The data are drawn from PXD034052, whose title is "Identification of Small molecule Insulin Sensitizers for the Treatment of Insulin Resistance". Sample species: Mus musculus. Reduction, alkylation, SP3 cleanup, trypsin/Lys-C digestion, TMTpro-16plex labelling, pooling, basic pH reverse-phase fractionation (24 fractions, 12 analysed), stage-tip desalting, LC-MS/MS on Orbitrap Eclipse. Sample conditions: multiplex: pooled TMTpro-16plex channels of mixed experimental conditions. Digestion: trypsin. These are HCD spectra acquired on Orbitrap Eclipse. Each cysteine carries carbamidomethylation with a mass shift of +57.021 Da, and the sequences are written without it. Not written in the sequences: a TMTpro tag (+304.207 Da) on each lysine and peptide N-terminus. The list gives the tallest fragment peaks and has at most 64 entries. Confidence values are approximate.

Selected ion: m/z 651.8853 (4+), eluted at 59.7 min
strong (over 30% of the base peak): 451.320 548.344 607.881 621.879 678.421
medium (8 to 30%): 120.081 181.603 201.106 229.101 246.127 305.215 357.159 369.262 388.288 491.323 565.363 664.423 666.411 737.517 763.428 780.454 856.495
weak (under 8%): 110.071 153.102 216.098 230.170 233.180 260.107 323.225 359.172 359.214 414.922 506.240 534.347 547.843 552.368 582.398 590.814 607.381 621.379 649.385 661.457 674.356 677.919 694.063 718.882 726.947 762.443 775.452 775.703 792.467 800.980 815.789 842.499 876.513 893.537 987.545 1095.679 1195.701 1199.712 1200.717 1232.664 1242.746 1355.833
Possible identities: {"KPFNFLPMQINTNK": 0.99}
Molecular formula: C102[13C]21H197N23[15N]6O29S; Calculated monoisotopic mass: 2603.5079 Da; Share of listed intensity explained: 75%; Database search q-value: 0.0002; Source protein: Pericentriolar material 1 protein (Pcm1, Q9R0L6); Protein positions: 139-152
What each peak is: F immonium at 120.081; internal-PM-CO at 201.106; internal-NT at 216.098; internal-PM at 229.101; internal-MQ at 260.107; whole tag at 305.215; internal-PMQ at 357.159; internal-PFN at 359.172; b1 2+ at 369.262; y1 at 451.320; b3 2+ at 491.323; internal-PFNF at 506.240; b4 2+ at 548.344; y2 at 565.363; b5 2+ at 621.879; y3-NH3 at 649.385; y3 at 666.411; b6 2+ at 678.421; b7 2+ at 726.947; b1 at 737.517; y4-H2O at 762.443; y4-NH3 at 763.428; y4 at 780.454; b8 2+ at 792.467; b9 2+ at 856.495; y5-NH3 at 876.513; y5 at 893.537; b4 at 1095.679; y8-NH3 at 1232.664; b5 at 1242.746; b6 at 1355.833